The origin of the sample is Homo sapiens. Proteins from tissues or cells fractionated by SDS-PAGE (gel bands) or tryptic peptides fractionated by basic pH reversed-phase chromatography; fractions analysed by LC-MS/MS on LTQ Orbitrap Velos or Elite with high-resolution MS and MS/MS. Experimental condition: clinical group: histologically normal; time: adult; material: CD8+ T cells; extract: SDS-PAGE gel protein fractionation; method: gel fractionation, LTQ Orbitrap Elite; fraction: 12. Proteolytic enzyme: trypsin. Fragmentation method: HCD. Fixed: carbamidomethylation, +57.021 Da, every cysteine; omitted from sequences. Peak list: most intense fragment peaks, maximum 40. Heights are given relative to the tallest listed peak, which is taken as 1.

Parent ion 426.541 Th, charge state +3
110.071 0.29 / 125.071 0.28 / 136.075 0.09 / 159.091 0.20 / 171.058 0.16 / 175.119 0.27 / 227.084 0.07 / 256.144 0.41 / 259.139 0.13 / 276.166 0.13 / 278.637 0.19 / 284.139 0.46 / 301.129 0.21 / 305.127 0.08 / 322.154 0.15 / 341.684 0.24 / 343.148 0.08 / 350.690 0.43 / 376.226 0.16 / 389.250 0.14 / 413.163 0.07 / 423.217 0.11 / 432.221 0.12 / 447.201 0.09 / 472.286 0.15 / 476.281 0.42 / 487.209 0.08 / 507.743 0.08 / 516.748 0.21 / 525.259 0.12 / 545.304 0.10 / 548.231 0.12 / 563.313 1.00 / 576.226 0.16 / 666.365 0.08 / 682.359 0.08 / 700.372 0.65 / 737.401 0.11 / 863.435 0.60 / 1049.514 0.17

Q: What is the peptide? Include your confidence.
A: MPWYHSSLTR (almost certain)

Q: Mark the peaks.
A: y5 = 563.31 | y6 = 700.37 | y7 = 863.44 | PW internal = 284.14 | y6++ = 350.69 | y4 = 476.28 | PW-CO internal = 256.14 | imm H = 110.07 | y1 = 175.12 | y6-H2O++ = 341.68 | YH internal = 301.13 | y8-NH3++ = 516.75 | imm W = 159.09 | y8 = 1049.51 | y3 = 389.25 | y2 = 276.17 | y2-NH3 = 259.14 | y7++ = 432.22 | y8++ = 525.26 | y7-H2O++ = 423.22 | y5-H2O = 545.30 | PWY internal = 447.20 | imm Y = 136.08 | WYH internal = 487.21 | y6-H2O = 682.36